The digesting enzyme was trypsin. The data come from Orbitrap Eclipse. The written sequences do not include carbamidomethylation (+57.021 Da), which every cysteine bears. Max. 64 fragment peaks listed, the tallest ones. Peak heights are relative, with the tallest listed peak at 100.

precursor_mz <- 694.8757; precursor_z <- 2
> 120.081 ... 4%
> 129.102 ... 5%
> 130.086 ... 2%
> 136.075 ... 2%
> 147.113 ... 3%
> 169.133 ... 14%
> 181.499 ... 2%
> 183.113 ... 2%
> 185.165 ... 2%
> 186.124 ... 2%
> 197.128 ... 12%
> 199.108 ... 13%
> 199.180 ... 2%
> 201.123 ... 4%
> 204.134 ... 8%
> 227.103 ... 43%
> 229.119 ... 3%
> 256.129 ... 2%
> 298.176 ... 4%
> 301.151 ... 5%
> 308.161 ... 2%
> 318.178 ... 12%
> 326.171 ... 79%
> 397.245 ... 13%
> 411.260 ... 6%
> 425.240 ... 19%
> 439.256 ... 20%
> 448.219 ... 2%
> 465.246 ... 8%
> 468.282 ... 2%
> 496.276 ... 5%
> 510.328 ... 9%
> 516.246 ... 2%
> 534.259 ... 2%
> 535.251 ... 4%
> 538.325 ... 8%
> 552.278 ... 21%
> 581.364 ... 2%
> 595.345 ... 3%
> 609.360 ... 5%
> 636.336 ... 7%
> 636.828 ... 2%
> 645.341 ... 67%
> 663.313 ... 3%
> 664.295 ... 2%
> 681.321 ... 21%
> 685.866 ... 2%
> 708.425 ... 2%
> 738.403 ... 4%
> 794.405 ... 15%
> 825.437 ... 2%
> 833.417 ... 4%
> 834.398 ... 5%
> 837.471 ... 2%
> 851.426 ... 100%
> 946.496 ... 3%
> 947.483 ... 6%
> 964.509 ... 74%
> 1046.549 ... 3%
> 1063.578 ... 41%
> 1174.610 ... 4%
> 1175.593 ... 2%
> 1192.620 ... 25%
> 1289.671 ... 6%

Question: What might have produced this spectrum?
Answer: VPEVLGLESFNGK, 0.99

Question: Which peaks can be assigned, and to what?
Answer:
- 120.081: imm F
- 129.102: y1-H2O+
- 130.086: y1-NH3+
- 147.113: y1+
- 169.133: a2+
- 186.124: y2-H2O+
- 197.128: b2+
- 199.108: PE-CO internal
- 201.123: EV-CO internal
- 204.134: y2+
- 227.103: PE internal
- 229.119: EV internal
- 298.176: a3+
- 301.151: y3-NH3+
- 308.161: b3-H2O+
- 318.178: y3+
- 326.171: b3+
- 397.245: a4+
- 425.240: b4+
- 439.256: PEVL internal
- 448.219: y4-NH3+
- 465.246: y4+
- 496.276: PEVLG internal
- 510.328: a5+
- 535.251: y5-NH3+
- 538.325: b5+
- 552.278: y5+
- 595.345: b6+
- 609.360: PEVLGL internal
- 636.336: y12-H2O++
- 636.828: y12-NH3++
- 645.341: y12++
- 663.313: y6-H2O+
- 664.295: y6-NH3+
- 681.321: y6+
- 685.866: precursor-H2O++
- 708.425: b7+
- 794.405: y7+
- 833.417: y8-H2O+
- 834.398: y8-NH3+
- 837.471: b8+
- 851.426: y8+
- 946.496: y9-H2O+
- 947.483: y9-NH3+
- 964.509: y9+
- 1046.549: y10-NH3+
- 1063.578: y10+
- 1174.610: y11-H2O+
- 1175.593: y11-NH3+
- 1192.620: y11+
- 1289.671: y12+